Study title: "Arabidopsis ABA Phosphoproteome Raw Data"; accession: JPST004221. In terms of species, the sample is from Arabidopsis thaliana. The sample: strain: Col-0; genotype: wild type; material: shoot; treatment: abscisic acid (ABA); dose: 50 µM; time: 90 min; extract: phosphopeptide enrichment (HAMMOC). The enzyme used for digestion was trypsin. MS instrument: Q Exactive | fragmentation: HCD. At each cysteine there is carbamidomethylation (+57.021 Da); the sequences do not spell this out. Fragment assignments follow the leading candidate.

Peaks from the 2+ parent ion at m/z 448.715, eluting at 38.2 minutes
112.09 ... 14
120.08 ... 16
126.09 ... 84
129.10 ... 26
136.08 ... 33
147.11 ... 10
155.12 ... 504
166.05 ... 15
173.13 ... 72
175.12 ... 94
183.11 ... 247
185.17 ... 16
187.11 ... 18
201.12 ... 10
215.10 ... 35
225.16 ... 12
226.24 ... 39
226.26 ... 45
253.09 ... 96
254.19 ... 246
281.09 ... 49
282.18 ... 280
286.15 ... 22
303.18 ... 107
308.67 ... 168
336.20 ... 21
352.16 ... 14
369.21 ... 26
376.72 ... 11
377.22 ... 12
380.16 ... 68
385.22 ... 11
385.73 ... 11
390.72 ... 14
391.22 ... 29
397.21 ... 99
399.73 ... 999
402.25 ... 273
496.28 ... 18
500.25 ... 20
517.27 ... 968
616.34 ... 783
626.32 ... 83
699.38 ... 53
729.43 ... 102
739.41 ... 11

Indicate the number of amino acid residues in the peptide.
It contains 7 residues.

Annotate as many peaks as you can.
112.09 immonium R-NH3, 175.12 y1, 183.11 b2-H3PO4, 187.11 int VD-CO, 215.10 int VD, 253.09 a2, 281.09 b2, 282.18 b3-H3PO4, 286.15 y2-NH3, 303.18 y2, 308.67 y5^2+, 352.16 a3, 380.16 b3, 385.22 y3-NH3, 397.21 b4-H3PO4, 399.73 prec-H3PO4^2+, 402.25 y3, 496.28 b5-H3PO4, 500.25 y4-NH3, 517.27 y4, 616.34 y5, 729.43 y6

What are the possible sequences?
S(+79.97)LVDVQR (firm)

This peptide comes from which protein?
Probable serine/threonine-protein kinase WNK4 (WNK4, Q9LVL5), residues 522 to 528; number of other genes with the same peptide: 2.

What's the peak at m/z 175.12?
The peak at m/z 175.12 is assigned to y1, which represents the last residue (R), charge 1+.

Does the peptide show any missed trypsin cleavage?
None.

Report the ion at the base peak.
The ion prec-H3PO4^2+ gives the peak at m/z 399.73; it corresponds to the whole peptide after loss of phosphoric acid.